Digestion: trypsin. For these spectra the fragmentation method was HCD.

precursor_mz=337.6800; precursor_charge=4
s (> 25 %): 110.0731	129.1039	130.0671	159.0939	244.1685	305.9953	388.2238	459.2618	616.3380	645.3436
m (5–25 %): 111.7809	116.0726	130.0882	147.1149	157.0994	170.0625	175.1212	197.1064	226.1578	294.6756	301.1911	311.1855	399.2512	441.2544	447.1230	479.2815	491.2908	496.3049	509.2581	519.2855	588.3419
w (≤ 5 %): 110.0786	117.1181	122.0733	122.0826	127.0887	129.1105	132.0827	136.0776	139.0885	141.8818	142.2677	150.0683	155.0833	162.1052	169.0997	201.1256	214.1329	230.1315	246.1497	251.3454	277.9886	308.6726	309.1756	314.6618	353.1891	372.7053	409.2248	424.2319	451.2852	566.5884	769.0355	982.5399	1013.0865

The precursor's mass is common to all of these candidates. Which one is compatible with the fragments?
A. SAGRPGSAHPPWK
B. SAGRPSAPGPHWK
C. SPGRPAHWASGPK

C, SPGRPAHWASGPK.

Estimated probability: 99%
Fragment annotation:
110.0731 → imm H
127.0887 → PG-CO internal
129.1039 → y1-H2O
130.0882 → y1-NH3
147.1149 → y1
155.0833 → PG internal
157.0994 → a2
159.0939 → imm W
169.0997 → PA internal
214.1329 → GR internal
226.1578 → y2-H2O
230.1315 → y5^2
244.1685 → y2
301.1911 → y3
311.1855 → PGR internal
314.6618 → y6-NH3^2
388.2238 → y4
441.2544 → y5-H2O
459.2618 → y5
479.2815 → PGRPA internal
616.3380 → PGRPAH internal
645.3436 → y6